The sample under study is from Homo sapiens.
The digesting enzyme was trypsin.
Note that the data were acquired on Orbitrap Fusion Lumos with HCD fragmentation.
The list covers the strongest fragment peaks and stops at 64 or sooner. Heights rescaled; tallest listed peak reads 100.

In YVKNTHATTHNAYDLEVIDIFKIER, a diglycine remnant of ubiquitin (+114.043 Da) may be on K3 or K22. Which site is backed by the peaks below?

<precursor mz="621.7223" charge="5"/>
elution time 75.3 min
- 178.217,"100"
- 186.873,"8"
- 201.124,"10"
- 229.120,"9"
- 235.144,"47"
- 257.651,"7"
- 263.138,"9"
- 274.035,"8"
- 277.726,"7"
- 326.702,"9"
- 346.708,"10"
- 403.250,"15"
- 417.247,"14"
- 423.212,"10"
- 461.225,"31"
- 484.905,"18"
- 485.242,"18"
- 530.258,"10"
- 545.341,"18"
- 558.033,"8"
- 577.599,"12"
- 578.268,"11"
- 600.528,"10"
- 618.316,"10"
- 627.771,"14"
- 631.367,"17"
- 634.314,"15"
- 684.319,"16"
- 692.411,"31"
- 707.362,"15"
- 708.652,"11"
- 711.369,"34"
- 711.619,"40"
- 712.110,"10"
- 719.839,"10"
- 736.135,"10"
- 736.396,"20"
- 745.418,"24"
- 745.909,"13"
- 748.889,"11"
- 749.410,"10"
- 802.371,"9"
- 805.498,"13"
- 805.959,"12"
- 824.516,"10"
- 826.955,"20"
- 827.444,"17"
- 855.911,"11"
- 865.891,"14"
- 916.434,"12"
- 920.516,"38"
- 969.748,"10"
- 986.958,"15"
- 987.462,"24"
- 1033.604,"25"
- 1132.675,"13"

Modification at K3 explains b11(3+) at 461.225, y5 at 692.411 and y7 at 920.516; modification at K22 does not. Answer: K3 (YVK[GG]NTHATTHNAYDLEVIDIFKIER).

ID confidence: 99%
Fragment assignments: {"235.144": "a2", "920.516": "y7", "461.225": "b11(3+)", "692.411": "y5", "1033.604": "y8", "745.418": "y12(2+)", "987.462": "b16(2+)+i", "826.955": "y13(2+)", "485.242": "b12(3+)+i", "545.341": "y4", "484.905": "b12(3+)", "631.367": "y10(2+)", "403.250": "y6(2+)", "986.958": "b16(2+)", "634.314": "b10(2+)", "865.891": "b14(2+)", "417.247": "y3", "805.498": "y6", "1132.675": "y9", "577.599": "b14(3+)", "618.316": "p-NH3(5+)", "201.124": "int DL-CO", "346.708": "y5(2+)", "423.212": "b10(3+)", "263.138": "b2", "229.120": "int DL"}